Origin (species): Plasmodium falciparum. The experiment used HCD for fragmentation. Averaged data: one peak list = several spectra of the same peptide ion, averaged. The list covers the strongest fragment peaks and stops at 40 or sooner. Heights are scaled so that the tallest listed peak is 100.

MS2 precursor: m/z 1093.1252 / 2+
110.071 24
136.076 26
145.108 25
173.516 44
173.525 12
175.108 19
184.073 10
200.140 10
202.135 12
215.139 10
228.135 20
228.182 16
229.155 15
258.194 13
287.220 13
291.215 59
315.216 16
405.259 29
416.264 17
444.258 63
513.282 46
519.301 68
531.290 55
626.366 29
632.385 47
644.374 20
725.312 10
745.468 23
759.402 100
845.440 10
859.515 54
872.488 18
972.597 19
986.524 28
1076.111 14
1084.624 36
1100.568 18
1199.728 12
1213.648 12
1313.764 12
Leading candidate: [iTRAQ4plex]-GLESIDLNNLINIINNK[iTRAQ4plex]
Confidence in the match: very strong
Modified residues: an iTRAQ 4-plex tag on the N-terminus and an iTRAQ 4-plex tag on K17 | Elemental formula: C90[13C]6H165N25[15N]2O30 | Calculated mass: 2184.2358 Da | Cleavages seen: 16 of 16
Peaks accounted for: 759.402 -> b(6), 519.301 -> y(3), 444.258 -> b(3), 291.215 -> y(1), 531.290 -> b(4), 859.515 -> y(6), 632.385 -> y(4), 513.282 -> b(4)-H2O, 1084.624 -> prec-NH3^2+, 405.259 -> y(2), 626.366 -> b(5)-H2O, 986.524 -> b(8), 145.108 -> whole tag, 745.468 -> y(5), 644.374 -> b(5), 228.135 -> int(LN), 972.597 -> y(7), 872.488 -> b(7), 1100.568 -> b(9), 416.264 -> a(3), 315.216 -> b(2), 287.220 -> a(2), 1313.764 -> y(10), 1199.728 -> y(9), 202.135 -> b(1), 1213.648 -> b(10), 200.140 -> int(LN-CO)